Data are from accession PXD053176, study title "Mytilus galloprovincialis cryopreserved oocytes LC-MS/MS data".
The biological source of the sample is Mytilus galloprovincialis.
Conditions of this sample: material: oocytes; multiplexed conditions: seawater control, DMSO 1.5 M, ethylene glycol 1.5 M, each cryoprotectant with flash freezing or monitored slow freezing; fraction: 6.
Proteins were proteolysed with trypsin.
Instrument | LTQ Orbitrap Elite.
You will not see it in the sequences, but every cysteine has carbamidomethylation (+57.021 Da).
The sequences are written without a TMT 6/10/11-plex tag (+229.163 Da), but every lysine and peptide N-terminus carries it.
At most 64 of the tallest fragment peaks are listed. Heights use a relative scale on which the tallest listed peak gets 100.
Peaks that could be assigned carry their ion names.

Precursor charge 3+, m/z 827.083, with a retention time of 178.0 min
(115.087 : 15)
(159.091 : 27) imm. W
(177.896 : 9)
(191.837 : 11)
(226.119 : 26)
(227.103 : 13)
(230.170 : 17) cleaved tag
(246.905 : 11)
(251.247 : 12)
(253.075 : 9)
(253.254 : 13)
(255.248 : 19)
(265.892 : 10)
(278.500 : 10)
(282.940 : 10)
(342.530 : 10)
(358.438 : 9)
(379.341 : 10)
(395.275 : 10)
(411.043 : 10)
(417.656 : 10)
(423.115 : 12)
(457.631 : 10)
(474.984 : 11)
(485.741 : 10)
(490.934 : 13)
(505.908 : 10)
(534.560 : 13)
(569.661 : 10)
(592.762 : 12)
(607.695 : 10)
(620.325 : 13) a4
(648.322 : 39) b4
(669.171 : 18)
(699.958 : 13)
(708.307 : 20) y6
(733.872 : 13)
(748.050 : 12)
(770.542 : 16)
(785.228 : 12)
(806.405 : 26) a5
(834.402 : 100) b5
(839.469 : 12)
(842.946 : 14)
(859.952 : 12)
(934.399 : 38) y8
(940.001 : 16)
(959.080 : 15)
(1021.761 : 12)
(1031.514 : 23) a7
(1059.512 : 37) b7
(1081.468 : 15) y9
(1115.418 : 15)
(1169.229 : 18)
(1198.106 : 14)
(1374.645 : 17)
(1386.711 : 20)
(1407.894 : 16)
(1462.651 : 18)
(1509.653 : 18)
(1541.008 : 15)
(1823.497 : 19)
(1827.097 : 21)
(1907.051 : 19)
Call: TMGEWPQIIIFPEGTCTNR (90%)
PTMs: only the fixed ones; Elemental formula: C107[13C]4H172N27[15N]O32S2; Share of listed intensity explained: 33%; Backbone bonds with an ion: 6 of 18; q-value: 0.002; From protein: Sulfhydryl light chain (MGAL_10B017221, A0A8B6HH01); Residues: 189-207; Organism: Mytilus galloprovincialis; Order taken from the database: T1-E4, P6-Q7, P12-E13, G14-R19